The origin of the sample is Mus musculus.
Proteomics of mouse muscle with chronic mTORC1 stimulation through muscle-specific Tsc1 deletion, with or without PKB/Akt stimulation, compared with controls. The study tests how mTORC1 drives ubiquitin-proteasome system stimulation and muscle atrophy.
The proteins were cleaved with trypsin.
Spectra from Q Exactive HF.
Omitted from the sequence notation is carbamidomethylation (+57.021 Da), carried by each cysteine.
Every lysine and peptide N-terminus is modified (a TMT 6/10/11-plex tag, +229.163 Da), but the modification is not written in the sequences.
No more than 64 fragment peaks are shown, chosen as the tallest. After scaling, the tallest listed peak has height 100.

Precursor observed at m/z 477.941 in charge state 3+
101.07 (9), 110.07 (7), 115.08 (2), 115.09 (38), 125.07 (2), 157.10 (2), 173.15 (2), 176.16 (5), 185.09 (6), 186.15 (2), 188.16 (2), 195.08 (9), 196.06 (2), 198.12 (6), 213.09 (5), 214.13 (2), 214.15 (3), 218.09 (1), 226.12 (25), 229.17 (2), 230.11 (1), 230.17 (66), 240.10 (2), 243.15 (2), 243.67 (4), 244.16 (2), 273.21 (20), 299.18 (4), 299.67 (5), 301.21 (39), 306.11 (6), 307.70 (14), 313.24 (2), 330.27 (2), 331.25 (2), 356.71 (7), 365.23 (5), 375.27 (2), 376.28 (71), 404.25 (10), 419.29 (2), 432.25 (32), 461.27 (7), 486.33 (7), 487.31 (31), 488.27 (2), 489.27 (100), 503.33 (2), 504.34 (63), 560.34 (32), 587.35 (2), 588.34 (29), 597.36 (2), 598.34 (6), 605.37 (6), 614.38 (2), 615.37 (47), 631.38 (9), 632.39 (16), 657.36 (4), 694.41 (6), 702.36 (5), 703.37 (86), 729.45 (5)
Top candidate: AMGVDPQQK, 99%
Formula: C56[13C]8H108N14[15N]2O18S; Calculated mass: 1430.7957 Da; Bonds covered: 8 of 8; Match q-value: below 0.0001; Protein: Myozenin-1 (Myoz1, Q9JK37); Position in protein: 188-196
Annotation: 489.27 [b3], 703.37 [b5], 376.28 [y1], 230.17 [intact tag], 504.34 [y2], 615.37 [y3-NH3], 301.21 [b1], 432.25 [b2], 560.34 [a4], 487.31 [y2-NH3], 588.34 [b4], 226.12 [PQ internal], 273.21 [a1], 632.39 [y3], 404.25 [a2], 101.07 [Imm-Q], 356.71 [y4-NH3++], 461.27 [a3], 486.33 [y2-H2O], 198.12 [PQ-CO internal], 185.09 [DP-CO internal], 729.45 [y4], 213.09 [DP internal], 365.23 [y4++], 157.10 [GV internal], 244.16 [y2-NH3++]